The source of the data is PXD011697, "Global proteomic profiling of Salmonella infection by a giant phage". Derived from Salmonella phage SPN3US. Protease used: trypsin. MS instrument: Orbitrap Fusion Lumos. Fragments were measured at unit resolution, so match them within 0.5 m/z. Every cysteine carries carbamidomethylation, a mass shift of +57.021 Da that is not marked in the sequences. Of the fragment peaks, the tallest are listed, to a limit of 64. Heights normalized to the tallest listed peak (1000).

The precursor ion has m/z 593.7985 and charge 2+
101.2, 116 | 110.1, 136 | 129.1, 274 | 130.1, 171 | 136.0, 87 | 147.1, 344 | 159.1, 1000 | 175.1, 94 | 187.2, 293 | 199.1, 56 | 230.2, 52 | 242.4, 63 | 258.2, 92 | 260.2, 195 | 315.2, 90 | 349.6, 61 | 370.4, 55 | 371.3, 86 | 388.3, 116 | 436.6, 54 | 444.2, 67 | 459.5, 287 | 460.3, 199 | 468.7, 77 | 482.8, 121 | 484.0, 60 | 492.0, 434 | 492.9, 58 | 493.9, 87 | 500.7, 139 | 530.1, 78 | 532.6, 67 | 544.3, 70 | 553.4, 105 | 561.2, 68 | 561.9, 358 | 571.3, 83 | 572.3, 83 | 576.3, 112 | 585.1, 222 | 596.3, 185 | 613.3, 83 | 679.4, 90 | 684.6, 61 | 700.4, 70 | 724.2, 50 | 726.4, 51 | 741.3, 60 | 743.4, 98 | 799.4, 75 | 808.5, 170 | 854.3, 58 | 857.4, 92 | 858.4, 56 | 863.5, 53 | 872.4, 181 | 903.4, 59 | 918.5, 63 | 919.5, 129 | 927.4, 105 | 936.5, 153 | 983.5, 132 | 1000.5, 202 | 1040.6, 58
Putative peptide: SVQEM[Oxidation]HAQIK - 99%
Modifications: oxidation on M5 | Chemical formula: C49H83N15O17S | Calculated monoisotopic mass: 1185.5812 Da | Precursor mass error: +1.0 ppm | Share of listed intensity explained: 55% | Backbone bonds with an ion: 7 of 9 | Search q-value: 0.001 | Observed mass: 1185.582 Da | Peptide ends: one end was not made by the enzyme | Order taken from the database: S1-V2, H6-A7
Assigned peaks: 110.1 immonium H, 129.1 y1-H2O, 147.1 y1, 159.1 a2, 187.2 b2, 260.2 y2, 315.2 b3, 370.4 y3-H2O, 371.3 y3-NH3, 388.3 y3, 444.2 b4, 492.0 y8-H2O^2, 500.7 y8^2, 585.1 precursor-H2O^2, 596.3 y5, 700.4 a6, 726.4 y6-NH3, 743.4 y6, 799.4 b7, 854.3 y7-H2O, 872.4 y7, 927.4 b8, 983.5 y8-NH3, 1000.5 y8, 1040.6 b9